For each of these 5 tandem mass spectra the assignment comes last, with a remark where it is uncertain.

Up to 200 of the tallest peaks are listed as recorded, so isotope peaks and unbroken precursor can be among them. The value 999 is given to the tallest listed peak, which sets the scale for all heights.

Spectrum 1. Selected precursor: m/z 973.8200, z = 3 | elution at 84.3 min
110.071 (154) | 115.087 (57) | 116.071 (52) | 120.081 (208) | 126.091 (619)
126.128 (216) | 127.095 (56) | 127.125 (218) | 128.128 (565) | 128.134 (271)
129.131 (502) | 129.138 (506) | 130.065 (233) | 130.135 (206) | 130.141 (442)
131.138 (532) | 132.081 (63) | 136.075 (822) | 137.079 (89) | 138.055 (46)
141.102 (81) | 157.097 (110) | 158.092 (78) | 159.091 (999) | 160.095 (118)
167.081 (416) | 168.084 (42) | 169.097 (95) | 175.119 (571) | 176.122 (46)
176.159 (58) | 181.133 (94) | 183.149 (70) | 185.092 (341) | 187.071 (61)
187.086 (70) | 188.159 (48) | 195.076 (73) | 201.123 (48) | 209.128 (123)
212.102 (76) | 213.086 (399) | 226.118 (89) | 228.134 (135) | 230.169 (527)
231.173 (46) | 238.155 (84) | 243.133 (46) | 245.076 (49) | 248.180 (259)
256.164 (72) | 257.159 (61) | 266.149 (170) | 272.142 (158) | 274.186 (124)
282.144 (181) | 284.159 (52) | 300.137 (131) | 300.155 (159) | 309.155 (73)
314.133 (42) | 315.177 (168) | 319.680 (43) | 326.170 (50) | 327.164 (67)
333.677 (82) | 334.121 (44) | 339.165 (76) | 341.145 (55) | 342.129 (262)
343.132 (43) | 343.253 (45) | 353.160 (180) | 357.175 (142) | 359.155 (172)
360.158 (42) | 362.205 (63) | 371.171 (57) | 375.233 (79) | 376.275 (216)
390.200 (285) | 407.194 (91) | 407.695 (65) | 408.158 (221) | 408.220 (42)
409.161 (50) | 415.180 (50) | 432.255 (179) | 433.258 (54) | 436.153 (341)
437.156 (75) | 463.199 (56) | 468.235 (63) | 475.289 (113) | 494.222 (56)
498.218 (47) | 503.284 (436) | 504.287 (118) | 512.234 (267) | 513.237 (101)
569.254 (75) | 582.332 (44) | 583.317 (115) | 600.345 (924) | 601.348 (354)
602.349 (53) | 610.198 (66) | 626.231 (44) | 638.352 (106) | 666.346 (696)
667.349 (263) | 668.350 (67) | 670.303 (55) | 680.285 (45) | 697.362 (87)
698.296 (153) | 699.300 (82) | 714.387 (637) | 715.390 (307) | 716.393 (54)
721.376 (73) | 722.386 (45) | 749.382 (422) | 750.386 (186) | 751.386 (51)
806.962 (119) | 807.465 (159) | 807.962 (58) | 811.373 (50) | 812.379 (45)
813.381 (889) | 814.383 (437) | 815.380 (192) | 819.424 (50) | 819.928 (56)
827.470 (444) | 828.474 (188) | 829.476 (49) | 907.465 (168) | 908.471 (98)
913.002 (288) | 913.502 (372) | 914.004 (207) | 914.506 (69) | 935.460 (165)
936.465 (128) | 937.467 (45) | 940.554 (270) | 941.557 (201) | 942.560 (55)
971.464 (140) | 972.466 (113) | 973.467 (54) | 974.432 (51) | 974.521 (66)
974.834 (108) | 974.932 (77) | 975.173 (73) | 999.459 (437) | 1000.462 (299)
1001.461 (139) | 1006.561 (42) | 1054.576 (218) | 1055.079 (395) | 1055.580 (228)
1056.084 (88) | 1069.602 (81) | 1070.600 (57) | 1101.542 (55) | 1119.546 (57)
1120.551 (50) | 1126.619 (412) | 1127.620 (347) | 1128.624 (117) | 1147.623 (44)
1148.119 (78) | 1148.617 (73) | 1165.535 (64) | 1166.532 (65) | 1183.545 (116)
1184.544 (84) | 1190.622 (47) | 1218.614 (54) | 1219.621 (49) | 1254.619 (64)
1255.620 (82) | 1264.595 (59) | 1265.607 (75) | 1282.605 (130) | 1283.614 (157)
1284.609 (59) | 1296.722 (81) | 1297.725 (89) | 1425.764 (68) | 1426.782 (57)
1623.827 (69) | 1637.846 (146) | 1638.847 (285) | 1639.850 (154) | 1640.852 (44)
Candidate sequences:
1. [TMT6plex]-C[Carbamidomethyl]LYM[Oxidation]WPSVPDEK[Acetyl]GELLNPAGTVR: 90%
Molecular formula: C127[13C]4H204N31[15N]O39S2 | Bond coverage: 19 of 22 | Precursor neutral mass: 2918.438 Da
Annotation:
* 126.09 = Imm-K(ac)-NH3
* 126.13 = tag reporter
* 127.10 = Imm-K(ac)-NH3 isotope
* 127.13 = tag reporter
* 128.13 = tag reporter
* 128.13 = tag reporter
* 129.13 = tag reporter
* 129.14 = tag reporter
* 130.14 = tag reporter
* 130.14 = tag reporter
* 131.14 = tag reporter
* 136.08 = Imm-Y
* 137.08 = Imm-Y isotope
* 141.10 = internal-PA-CO
* 157.10 = internal-PS-CO
* 158.09 = y1-NH3+
* 159.09 = Imm-W
* 160.10 = Imm-W isotope
* 167.08 = internal-PS-H2O
* 168.08 = internal-PS-H2O isotope
* 169.10 = internal-PA
* 175.12 = y1+
* 176.12 = y1+ isotope
* 185.09 = internal-PS
* 187.07 = internal-GE
* 201.12 = internal-TV
* 212.10 = internal-NP
* 213.09 = internal-PD
* 226.12 = internal-PAG
* 228.13 = internal-K[Acetyl]G
* 230.17 = cleaved tag
* 231.17 = cleaved tag isotope
* 243.13 = internal-EL
* 245.08 = internal-DE
* 257.16 = y2-NH3+
* 266.15 = internal-PSV-H2O
* 274.19 = y2+
* 282.14 = internal-EK[Acetyl]-H2O
* 284.16 = internal-PSV
* 300.16 = internal-EK[Acetyl]
* 327.16 = internal-PAGT
* 334.12 = internal-M[Oxidation]W
* 339.17 = internal-EK[Acetyl]G-H2O
* 342.13 = internal-PDE
* 343.13 = internal-PDE isotope
* 353.16 = internal-WPS-H2O
* 357.18 = internal-EK[Acetyl]G
* 362.21 = a1+
* 371.17 = internal-WPS
* 375.23 = y3+
* 390.20 = b1+
* 415.18 = internal-DEK[Acetyl]
* 432.26 = y4+
* 433.26 = y4+ isotope
* 475.29 = a2+
* 503.28 = b2+
* 504.29 = b2+ isotope
* 512.23 = internal-PDEK[Acetyl]
* 513.24 = internal-PDEK[Acetyl] isotope
* 569.25 = internal-PDEK[Acetyl]G
* 582.33 = y6-H2O+
* 583.32 = y6-NH3+
* 600.35 = y6+
* 601.35 = y6+ isotope
* 602.35 = y6+ 2nd isotope
* 638.35 = a3+
* 666.35 = b3+
* 667.35 = b3+ isotope
* 668.35 = b3+ 2nd isotope
* 697.36 = y7-NH3+
* 698.30 = internal-PDEK[Acetyl]GE
* 699.30 = internal-PDEK[Acetyl]GE isotope
* 714.39 = y7+
* 715.39 = y7+ isotope
* 716.39 = y7+ 2nd isotope
* 749.38 = b4-CH4SO+
* 750.39 = b4-CH4SO+ isotope
* 751.39 = b4-CH4SO+ 2nd isotope
* 813.38 = b4+
* 814.38 = b4+ isotope
* 815.38 = b4+ 2nd isotope
* 819.42 = y15++
* 819.93 = y15++ isotope
* 827.47 = y8+
* 828.47 = y8+ isotope
* 829.48 = y8+ 2nd isotope
* 935.46 = b5-CH4SO+
* 936.47 = b5-CH4SO+ isotope
* 937.47 = b5-CH4SO+ 2nd isotope
* 940.55 = y9+
* 941.56 = y9+ isotope
* 942.56 = y9+ 2nd isotope
* 971.46 = a5+
* 972.47 = a5+ isotope
* 973.47 = a5+ 2nd isotope
* 999.46 = b5+
* 1000.46 = b5+ isotope
* 1001.46 = b5+ 2nd isotope
* 1069.60 = y10+
* 1070.60 = y10+ isotope
* 1119.55 = b7-CH4SO+
* 1120.55 = b7-CH4SO+ isotope
* 1126.62 = y11+
* 1127.62 = y11+ isotope
* 1128.62 = y11+ 2nd isotope
* 1165.54 = b7-H2O+
* 1166.53 = b7-H2O+ isotope
* 1183.55 = b7+
* 1184.54 = b7+ isotope
* 1218.61 = b8-CH4SO+
* 1219.62 = b8-CH4SO+ isotope
* 1254.62 = a8+
* 1255.62 = a8+ isotope
* 1264.60 = b8-H2O+
* 1265.61 = b8-H2O+ isotope
* 1282.61 = b8+
* 1283.61 = b8+ isotope
* 1284.61 = b8+ 2nd isotope
* 1296.72 = y12+
* 1297.73 = y12+ isotope
* 1425.76 = y13+
* 1637.85 = y15+
* 1638.85 = y15+ isotope
* 1639.85 = y15+ 2nd isotope
* 1640.85 = y15+ 3rd isotope

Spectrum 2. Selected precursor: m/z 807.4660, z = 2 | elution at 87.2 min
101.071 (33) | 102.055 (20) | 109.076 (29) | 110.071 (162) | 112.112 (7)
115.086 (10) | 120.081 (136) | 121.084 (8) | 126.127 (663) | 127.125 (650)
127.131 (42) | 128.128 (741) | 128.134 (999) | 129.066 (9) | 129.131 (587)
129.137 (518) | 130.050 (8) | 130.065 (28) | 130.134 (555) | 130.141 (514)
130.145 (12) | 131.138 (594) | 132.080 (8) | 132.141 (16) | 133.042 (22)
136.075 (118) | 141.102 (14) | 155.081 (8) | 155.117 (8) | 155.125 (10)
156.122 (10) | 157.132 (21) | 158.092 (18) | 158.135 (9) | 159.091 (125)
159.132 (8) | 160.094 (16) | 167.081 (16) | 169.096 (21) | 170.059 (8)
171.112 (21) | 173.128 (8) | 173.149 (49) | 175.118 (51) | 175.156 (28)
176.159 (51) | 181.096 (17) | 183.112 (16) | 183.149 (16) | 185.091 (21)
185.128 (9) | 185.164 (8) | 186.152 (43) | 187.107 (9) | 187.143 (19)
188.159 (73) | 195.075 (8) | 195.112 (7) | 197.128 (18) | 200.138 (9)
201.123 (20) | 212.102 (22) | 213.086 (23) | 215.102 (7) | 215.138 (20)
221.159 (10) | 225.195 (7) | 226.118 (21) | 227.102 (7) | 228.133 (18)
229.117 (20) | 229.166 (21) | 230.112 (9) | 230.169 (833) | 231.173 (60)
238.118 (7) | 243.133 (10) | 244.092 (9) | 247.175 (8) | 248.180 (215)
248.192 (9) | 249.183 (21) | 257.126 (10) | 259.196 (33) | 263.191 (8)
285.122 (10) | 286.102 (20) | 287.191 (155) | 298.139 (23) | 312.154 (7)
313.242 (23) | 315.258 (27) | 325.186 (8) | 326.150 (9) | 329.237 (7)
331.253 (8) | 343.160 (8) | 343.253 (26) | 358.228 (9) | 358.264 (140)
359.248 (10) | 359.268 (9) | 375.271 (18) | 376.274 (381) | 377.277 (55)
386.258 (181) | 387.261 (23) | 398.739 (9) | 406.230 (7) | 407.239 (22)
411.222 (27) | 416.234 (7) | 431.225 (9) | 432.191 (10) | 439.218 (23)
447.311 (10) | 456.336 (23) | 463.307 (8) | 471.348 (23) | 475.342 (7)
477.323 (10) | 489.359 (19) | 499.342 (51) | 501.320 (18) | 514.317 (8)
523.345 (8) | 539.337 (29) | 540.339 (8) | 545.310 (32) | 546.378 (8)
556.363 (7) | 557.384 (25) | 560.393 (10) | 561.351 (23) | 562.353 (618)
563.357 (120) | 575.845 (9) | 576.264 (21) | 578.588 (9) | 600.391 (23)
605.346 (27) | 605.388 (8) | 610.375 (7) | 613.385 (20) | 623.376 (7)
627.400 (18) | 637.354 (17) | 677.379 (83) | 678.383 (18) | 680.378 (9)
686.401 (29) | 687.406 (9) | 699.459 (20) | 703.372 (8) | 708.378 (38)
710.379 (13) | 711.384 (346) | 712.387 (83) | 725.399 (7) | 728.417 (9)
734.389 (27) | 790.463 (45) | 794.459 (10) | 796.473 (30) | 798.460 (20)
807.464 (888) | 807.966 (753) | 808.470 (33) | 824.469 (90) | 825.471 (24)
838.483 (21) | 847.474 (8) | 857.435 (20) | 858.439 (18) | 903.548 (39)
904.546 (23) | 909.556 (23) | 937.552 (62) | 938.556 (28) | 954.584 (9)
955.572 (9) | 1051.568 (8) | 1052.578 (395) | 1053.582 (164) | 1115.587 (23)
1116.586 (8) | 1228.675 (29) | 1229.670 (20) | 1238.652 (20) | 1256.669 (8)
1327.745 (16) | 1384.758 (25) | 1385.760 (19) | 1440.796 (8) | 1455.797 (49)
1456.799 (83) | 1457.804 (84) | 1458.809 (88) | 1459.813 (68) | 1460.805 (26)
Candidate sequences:
1. [TMT6plex]-GVIN[Ammonia-loss]DILDWK[TMT6plex]: 50%
Precursor neutral mass: 1612.917 Da
Annotation:
* 126.13 = tag reporter
* 127.13 = tag reporter
* 127.13 = tag reporter
* 128.13 = tag reporter
* 128.13 = tag reporter
* 129.13 = tag reporter
* 129.14 = tag reporter
* 130.13 = tag reporter
* 130.14 = tag reporter
* 130.15 = tag reporter
* 131.14 = tag reporter
* 132.14 = tag reporter isotope
* 159.09 = Imm-W
* 160.09 = Imm-W isotope
* 201.12 = internal-DI-CO
* 229.12 = internal-DI
* 230.17 = cleaved tag
* 231.17 = cleaved tag isotope
* 259.20 = a1+
* 287.19 = b1+
* 358.26 = a2+
* 359.25 = y1-NH3+
* 359.27 = a2+ isotope
* 376.27 = y1+
* 377.28 = y1+ isotope
* 386.26 = b2+
* 387.26 = b2+ isotope
* 439.22 = internal-IN[Ammonia-loss]DI
* 471.35 = a3+
* 499.34 = b3+
* 562.35 = y2+
* 563.36 = y2+ isotope
* 677.38 = y3+
* 678.38 = y3+ isotope
* 711.38 = b5+
* 712.39 = b5+ isotope
* 790.46 = y4+
* 796.47 = a6+
* 798.46 = precursor-H2O++
* 807.46 = precursor++
* 807.97 = precursor++ isotope
* 808.47 = precursor++ 2nd isotope
* 824.47 = b6+
* 825.47 = b6+ isotope
* 903.55 = y5+
* 904.55 = y5+ isotope
* 909.56 = a7+
* 937.55 = b7+
* 938.56 = b7+ isotope
* 1052.58 = b8+
* 1053.58 = b8+ isotope
* 1115.59 = y7+
* 1116.59 = y7+ isotope
* 1228.68 = y8+
* 1229.67 = y8+ isotope
* 1238.65 = b9+
* 1327.75 = y9+

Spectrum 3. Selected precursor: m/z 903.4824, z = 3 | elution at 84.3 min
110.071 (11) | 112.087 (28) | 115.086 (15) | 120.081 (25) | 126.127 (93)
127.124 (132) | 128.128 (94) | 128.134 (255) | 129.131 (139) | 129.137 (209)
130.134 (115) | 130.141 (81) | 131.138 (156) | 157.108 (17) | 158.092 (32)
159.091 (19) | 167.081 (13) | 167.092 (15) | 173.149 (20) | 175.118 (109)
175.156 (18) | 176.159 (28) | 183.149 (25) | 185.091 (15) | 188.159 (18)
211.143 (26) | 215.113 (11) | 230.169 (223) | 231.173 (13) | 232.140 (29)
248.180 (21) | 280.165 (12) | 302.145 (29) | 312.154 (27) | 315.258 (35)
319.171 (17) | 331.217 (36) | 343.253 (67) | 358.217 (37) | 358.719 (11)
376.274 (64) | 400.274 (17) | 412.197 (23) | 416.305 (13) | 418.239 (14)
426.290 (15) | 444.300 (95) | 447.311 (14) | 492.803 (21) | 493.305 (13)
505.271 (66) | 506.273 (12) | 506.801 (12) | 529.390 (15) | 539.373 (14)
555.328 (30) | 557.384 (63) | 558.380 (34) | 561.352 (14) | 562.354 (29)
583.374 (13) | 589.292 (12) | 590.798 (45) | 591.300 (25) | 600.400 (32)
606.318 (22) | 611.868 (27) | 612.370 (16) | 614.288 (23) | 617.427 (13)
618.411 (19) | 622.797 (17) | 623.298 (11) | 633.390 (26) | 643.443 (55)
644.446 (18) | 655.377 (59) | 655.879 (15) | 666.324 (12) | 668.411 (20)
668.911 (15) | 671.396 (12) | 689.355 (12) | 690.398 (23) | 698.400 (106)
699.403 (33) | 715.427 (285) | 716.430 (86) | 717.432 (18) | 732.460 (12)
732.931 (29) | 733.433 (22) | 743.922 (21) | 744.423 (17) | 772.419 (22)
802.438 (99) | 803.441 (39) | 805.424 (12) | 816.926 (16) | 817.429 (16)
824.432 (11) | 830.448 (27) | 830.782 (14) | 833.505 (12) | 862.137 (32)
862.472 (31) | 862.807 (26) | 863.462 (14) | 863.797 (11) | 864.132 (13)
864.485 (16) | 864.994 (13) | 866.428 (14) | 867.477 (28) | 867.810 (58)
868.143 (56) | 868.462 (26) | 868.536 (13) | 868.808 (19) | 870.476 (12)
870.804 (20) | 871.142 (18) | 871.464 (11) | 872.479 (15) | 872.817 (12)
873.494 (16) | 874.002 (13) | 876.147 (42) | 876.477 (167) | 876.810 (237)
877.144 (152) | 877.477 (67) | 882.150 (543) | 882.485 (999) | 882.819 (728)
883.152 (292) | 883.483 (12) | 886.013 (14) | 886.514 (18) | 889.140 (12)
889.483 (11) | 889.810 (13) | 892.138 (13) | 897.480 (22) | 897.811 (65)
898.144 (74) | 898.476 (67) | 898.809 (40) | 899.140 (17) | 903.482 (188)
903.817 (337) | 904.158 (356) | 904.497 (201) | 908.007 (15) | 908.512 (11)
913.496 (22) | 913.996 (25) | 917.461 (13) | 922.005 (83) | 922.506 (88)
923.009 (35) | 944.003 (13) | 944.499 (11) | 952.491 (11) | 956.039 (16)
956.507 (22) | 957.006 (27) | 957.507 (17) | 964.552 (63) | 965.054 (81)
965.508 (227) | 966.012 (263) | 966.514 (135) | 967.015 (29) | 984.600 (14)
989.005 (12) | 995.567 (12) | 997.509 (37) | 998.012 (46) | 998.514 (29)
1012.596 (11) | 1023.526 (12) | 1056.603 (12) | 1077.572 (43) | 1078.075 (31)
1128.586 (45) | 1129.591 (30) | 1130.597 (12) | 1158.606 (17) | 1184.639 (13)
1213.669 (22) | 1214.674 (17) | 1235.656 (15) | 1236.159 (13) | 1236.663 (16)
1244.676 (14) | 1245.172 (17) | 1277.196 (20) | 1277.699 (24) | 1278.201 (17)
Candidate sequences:
1. [TMT6plex]-TLRDPSLPLLELQDIM[Oxidation]TSVSGR with a sodium ion in place of a proton (+21.982 Da) (unlocalised): 90%
Source protein: Acetyl-CoA carboxylase 1 (Acaca, Q5SWU9) | Location: 887-908 | Precursor neutral mass: 2707.425 Da
Annotation:
* 112.09 = Imm-R-NH3
* 126.13 = tag reporter
* 127.12 = tag reporter
* 128.13 = tag reporter
* 128.13 = tag reporter
* 129.13 = tag reporter
* 129.14 = tag reporter
* 130.13 = tag reporter
* 130.14 = tag reporter
* 131.14 = tag reporter
* 157.11 = y1-H2O+
* 158.09 = y1-NH3+
* 167.08 = internal-PS-H2O
* 175.12 = y1+
* 183.15 = internal-LP-CO
* 185.09 = internal-PS
* 211.14 = internal-LP
* 215.11 = y2-NH3+
* 230.17 = cleaved tag
* 231.17 = cleaved tag isotope
* 232.14 = y2+
* 302.15 = y3-NH3+
* 319.17 = y3+
* 331.22 = b1+
* 358.22 = b4++
* 358.72 = b4++ isotope
* 416.31 = a2+
* 418.24 = y4+
* 426.29 = b2-H2O+
* 444.30 = b2+
* 505.27 = y5+
* 506.27 = y5+ isotope
* 506.80 = b7++
* 555.33 = b8++
* 583.37 = b3-NH3+
* 589.29 = y6-NH3+
* 600.40 = b3+
* 606.32 = y6+
* 611.87 = b9++
* 612.37 = b9++ isotope
* 668.41 = b10++
* 668.91 = b10++ isotope
* 689.36 = y7-CH4SO+
* 698.40 = b4-NH3+
* 699.40 = b4-NH3+ isotope
* 715.43 = b4+
* 716.43 = b4+ isotope
* 717.43 = b4+ 2nd isotope
* 743.92 = b11++
* 744.42 = b11++ isotope
* 802.44 = y8-CH4SO+
* 803.44 = y8-CH4SO+ isotope
* 864.49 = b13++
* 864.99 = b13++ isotope
* 866.43 = y8+
* 882.15 = precursor-CH4SO+++
* 882.49 = b6-NH3+
* 883.48 = b6-NH3+ isotope
* 897.48 = precursor-H2O+++
* 897.81 = precursor-NH3+++
* 898.14 = precursor-NH3+++ isotope
* 898.48 = precursor-NH3+++ 2nd isotope
* 898.81 = precursor-NH3+++ 3rd isotope
* 903.48 = precursor+++
* 903.82 = precursor+++ isotope
* 904.16 = precursor+++ 2nd isotope
* 904.50 = precursor+++ 3rd isotope
* 913.50 = b14-NH3++
* 914.00 = b14-NH3++ isotope
* 917.46 = y9-CH4SO+
* 922.01 = b14++
* 922.51 = b14++ isotope
* 923.01 = b14++ 2nd isotope
* 965.51 = y18-CH4SO++
* 966.01 = y18-CH4SO++ isotope
* 966.51 = y18-CH4SO++ 2nd isotope
* 967.02 = y18-CH4SO++ 3rd isotope
* 984.60 = a7+
* 989.01 = y18-NH3++
* 995.57 = b7-NH3+
* 997.51 = y18++
* 998.01 = y18++ isotope
* 998.51 = y18++ 2nd isotope
* 1012.60 = b7+
* 1158.61 = y11-CH4SO+

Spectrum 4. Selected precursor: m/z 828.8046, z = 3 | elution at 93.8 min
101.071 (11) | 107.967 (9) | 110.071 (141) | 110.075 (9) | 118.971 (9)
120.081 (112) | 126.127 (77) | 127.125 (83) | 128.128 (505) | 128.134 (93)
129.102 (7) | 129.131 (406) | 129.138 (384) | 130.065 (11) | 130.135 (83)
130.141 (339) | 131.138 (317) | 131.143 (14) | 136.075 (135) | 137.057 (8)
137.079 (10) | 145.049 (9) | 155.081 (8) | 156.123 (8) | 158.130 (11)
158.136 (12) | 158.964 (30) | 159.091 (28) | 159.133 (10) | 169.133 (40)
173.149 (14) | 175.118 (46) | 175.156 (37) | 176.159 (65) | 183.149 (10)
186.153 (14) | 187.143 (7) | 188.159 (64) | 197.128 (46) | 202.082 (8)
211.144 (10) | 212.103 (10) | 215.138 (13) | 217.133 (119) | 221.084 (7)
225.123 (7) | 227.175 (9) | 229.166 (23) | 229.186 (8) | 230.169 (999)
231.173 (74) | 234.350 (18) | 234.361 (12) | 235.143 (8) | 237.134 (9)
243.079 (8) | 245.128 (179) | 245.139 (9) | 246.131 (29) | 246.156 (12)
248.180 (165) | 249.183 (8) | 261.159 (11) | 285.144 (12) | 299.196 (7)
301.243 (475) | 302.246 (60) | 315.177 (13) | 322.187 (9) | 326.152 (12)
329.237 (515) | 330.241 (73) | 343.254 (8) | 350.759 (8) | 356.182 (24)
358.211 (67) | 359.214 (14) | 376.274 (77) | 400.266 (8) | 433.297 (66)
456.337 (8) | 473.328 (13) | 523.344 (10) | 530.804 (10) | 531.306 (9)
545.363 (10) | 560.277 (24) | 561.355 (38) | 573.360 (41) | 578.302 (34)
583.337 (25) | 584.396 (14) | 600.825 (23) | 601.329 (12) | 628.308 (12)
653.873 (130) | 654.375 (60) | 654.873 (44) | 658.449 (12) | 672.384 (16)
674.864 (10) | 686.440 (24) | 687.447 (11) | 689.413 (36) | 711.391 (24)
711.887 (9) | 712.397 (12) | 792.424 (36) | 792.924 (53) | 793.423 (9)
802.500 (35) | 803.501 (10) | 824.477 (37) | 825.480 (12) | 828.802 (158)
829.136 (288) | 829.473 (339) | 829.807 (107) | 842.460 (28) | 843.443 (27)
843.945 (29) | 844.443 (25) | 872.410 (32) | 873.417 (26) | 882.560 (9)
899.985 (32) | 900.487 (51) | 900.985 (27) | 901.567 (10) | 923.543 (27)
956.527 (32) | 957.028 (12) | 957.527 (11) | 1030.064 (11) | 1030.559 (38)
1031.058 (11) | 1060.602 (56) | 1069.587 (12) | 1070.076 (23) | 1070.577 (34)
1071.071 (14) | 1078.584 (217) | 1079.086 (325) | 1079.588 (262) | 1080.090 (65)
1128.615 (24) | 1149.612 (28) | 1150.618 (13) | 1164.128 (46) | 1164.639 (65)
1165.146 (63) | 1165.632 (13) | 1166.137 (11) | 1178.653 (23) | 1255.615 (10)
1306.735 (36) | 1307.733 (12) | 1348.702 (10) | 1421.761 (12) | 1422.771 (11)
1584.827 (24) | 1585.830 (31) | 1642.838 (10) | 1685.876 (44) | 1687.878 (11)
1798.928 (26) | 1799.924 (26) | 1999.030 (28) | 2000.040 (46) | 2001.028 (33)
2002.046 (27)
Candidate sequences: no peptide assigned
Precursor neutral mass: 2483.392 Da

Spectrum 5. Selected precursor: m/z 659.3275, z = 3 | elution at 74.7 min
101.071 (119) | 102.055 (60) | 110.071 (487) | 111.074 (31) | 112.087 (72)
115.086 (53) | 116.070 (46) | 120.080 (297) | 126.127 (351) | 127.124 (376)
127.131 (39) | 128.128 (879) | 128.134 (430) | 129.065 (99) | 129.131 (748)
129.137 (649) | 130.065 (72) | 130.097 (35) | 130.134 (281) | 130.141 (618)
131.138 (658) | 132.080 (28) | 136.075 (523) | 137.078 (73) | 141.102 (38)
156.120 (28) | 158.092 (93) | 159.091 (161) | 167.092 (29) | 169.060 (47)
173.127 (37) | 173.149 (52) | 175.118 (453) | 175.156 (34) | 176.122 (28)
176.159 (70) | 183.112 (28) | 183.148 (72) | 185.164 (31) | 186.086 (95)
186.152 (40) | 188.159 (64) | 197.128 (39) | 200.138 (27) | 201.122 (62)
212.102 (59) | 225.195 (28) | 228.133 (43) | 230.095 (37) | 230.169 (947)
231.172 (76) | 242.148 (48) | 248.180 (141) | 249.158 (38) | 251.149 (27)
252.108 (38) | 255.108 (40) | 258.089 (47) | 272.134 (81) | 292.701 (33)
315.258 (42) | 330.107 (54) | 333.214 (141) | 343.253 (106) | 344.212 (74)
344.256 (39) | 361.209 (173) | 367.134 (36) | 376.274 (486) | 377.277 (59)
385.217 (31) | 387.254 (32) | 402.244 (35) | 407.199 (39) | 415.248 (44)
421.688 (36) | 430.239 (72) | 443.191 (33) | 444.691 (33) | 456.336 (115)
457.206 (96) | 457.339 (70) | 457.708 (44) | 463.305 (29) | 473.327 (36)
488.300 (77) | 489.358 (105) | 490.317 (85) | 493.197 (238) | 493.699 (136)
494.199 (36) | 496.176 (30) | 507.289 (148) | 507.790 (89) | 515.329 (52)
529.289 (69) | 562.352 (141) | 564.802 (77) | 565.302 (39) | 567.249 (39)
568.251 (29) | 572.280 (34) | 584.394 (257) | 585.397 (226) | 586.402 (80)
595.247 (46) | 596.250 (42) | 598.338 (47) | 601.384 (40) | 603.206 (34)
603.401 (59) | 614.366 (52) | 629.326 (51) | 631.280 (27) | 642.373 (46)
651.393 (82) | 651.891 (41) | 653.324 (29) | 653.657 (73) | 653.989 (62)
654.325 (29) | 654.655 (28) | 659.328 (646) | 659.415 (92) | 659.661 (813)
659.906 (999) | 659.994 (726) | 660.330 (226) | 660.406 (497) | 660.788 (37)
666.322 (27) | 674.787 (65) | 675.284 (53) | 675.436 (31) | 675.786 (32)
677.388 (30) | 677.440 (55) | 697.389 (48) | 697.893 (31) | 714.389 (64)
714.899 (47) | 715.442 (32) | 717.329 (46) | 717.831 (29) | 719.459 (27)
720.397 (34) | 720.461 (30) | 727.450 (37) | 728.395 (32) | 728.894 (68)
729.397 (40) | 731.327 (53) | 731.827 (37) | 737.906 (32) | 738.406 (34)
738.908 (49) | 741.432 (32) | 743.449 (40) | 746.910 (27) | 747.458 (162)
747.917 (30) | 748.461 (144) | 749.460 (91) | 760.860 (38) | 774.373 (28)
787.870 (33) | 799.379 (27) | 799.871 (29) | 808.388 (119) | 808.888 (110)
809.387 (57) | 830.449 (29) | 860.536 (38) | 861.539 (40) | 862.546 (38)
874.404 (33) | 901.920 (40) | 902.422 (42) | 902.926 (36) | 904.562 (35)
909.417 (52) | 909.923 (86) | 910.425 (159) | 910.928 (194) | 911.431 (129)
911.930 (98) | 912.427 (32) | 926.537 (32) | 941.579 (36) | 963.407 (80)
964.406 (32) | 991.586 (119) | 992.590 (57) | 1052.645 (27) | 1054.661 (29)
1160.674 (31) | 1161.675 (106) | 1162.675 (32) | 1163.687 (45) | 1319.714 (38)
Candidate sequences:
1. [TMT6plex]-MPC[Carbamidomethyl]TEDYLSLILNR, carrying a sodium ion in place of a proton (+21.982 Da) at an undetermined site: 90%
Source protein: Albumin (ALB, P02769) | Location: 469-482 | Precursor neutral mass: 1974.961 Da
Annotation:
* 102.06 = Imm-E
* 112.09 = Imm-R-NH3
* 126.13 = tag reporter
* 127.12 = tag reporter
* 127.13 = tag reporter
* 128.13 = tag reporter
* 128.13 = tag reporter
* 129.13 = tag reporter
* 129.14 = tag reporter
* 130.13 = tag reporter
* 130.14 = tag reporter
* 131.14 = tag reporter
* 136.08 = Imm-Y
* 137.08 = Imm-Y isotope
* 158.09 = y1-NH3+
* 175.12 = y1+
* 176.12 = y1+ isotope
* 230.17 = cleaved tag
* 231.17 = cleaved tag isotope
* 272.13 = y2-NH3+
* 333.21 = a1+
* 361.21 = b1+
* 385.22 = y3-NH3+
* 402.24 = y3+
* 515.33 = y4+
* 564.80 = y9++
* 565.30 = y9++ isotope
* 629.33 = y10++
* 653.32 = precursor-H2O+++
* 653.66 = precursor-NH3+++
* 653.99 = precursor-NH3+++ isotope
* 654.33 = precursor-NH3+++ 2nd isotope
* 654.66 = precursor-NH3+++ 3rd isotope
* 659.33 = precursor+++
* 659.66 = precursor+++ isotope
* 659.99 = precursor+++ 2nd isotope
* 660.33 = precursor+++ 3rd isotope
* 715.44 = y6+
* 799.38 = y13-H2O++
* 808.39 = y13++
* 808.89 = y13++ isotope
* 809.39 = y13++ 2nd isotope
* 991.59 = y8+
* 992.59 = y8+ isotope

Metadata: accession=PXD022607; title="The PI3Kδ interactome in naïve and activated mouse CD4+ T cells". The biological material was derived from Mus musculus. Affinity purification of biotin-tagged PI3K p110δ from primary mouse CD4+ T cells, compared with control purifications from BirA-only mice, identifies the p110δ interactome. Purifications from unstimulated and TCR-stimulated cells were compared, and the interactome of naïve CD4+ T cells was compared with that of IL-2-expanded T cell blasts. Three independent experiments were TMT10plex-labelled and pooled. Sample details: material: CD4+ T cell blasts; extract: streptavidin affinity purification; mixed: p110δ-AviTag vs control pull-down, unstimulated vs TCR-stimulated. The digestion used trypsin. The peptide ions were fragmented by HCD; the mass spectrometer was Q Exactive Plus.